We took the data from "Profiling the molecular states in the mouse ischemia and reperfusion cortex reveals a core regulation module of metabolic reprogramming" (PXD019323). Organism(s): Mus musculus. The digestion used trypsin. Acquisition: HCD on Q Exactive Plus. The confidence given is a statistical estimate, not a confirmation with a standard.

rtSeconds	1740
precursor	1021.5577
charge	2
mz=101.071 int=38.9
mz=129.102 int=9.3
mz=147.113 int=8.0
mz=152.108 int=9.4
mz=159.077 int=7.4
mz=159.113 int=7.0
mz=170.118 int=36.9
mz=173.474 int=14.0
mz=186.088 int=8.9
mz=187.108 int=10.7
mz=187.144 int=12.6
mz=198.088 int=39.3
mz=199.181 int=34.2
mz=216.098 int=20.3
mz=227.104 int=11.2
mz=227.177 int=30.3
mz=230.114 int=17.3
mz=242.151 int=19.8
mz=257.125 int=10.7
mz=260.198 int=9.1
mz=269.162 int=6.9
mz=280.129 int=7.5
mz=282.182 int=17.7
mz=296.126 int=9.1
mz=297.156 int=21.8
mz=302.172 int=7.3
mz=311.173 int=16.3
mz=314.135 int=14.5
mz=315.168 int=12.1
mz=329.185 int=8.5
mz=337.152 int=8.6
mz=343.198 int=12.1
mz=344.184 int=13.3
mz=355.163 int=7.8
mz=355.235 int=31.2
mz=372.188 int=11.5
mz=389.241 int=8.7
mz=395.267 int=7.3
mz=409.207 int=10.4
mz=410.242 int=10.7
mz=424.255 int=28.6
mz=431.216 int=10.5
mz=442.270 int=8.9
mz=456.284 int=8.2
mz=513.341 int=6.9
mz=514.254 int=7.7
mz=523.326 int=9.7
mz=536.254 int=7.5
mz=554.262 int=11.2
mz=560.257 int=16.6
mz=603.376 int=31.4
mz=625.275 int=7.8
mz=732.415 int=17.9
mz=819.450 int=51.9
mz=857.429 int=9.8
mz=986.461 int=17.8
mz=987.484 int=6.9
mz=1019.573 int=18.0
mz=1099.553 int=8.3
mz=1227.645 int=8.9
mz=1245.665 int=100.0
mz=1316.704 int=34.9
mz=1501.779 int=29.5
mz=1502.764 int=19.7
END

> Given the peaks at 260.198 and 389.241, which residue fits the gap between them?
The peaks are 129.043 apart, matching glutamate (E) with residue mass 129.043.

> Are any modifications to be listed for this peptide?
Modified: yes (hydroxyisobutyrylation on K15).

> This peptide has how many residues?
Number of residues: 18.

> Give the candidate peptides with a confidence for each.
LLQSVGQAPESISEK(hib)ELK
Probability correct: 90%
Other possibilities: n/a

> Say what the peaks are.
{"1245.665": "y10", "819.450": "y6", "198.088": "internal-QS-H2O", "101.071": "Imm-Q", "1316.704": "y11", "199.181": "a2", "603.376": "y4", "355.235": "b3", "227.177": "b2", "1501.779": "y13", "424.255": "b4-H2O", "297.156": "internal-QAP", "216.098": "internal-QS", "242.151": "internal-LQ", "1019.573": "y8", "732.415": "y5", "560.257": "internal-SEK(hib)E", "311.173": "internal-LQS-H2O", "314.135": "internal-PES", "344.184": "internal-EK(hib)", "315.168": "internal-QSV", "372.188": "internal-QSVG", "227.104": "internal-PE", "257.125": "internal-GQA", "187.108": "internal-SV", "431.216": "internal-SEK(hib)", "523.326": "b5-H2O", "129.102": "y1-H2O", "260.198": "y2", "296.126": "internal-PES-H2O", "1227.645": "y10-H2O", "442.270": "b4", "186.088": "internal-GQ", "389.241": "y3", "329.185": "internal-LQS", "147.113": "y1", "514.254": "internal-PESIS", "159.113": "internal-SV-CO"}

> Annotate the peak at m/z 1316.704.
The peak at m/z 1316.704 is the ion y11, which here means the last 11 residues (APESISEKELK), charge 1+.